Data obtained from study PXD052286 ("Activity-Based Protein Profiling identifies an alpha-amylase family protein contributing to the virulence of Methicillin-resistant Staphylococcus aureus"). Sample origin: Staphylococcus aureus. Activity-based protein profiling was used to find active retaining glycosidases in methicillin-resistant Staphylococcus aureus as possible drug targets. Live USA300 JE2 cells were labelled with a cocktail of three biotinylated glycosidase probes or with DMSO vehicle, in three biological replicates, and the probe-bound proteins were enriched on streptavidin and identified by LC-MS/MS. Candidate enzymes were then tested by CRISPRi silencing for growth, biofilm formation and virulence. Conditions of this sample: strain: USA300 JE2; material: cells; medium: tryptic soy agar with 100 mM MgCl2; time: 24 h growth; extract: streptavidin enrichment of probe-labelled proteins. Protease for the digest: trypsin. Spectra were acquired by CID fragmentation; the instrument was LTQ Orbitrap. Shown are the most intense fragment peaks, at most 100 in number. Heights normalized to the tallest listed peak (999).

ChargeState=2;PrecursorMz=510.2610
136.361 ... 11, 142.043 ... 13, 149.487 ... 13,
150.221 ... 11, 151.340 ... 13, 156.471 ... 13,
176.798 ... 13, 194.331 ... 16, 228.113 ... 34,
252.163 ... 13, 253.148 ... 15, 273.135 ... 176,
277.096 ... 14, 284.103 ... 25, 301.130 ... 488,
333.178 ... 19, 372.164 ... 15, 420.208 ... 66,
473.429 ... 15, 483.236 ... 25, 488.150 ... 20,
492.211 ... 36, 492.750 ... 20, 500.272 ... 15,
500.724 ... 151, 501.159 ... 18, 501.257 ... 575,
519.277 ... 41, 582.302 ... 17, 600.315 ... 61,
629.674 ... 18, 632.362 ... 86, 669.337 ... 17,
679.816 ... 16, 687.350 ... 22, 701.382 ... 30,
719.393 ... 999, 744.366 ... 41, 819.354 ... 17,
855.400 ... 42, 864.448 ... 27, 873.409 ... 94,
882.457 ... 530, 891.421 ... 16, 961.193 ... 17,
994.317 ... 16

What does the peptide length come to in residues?
The peptide is 9 residues long.

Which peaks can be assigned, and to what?
273.135 is a(2), 301.130 is b(2), 333.178 is y(3), 420.208 is y(4), 483.236 is b(4)-H2O, 501.257 is precursor-H2O^2, 519.277 is y(5), 582.302 is b(5)-H2O, 600.315 is b(5), 632.362 is y(6), 669.337 is b(6)-H2O, 687.350 is b(6), 701.382 is y(7)-H2O, 719.393 is y(7), 744.366 is b(7), 855.400 is b(8)-H2O, 864.448 is y(8)-H2O, 873.409 is b(8), 882.457 is y(8)

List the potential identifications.
HYSIVSGEK, probability 99%

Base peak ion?
Identity of m/z 719.393: y(7) - the last 7 residues (SIVSGEK), charge 1+.

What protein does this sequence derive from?
nitric oxide dioxygenase (D7S40_06560, A0A641A8Y0), residues 201 to 209; the same sequence is also encoded elsewhere (other genes: 3).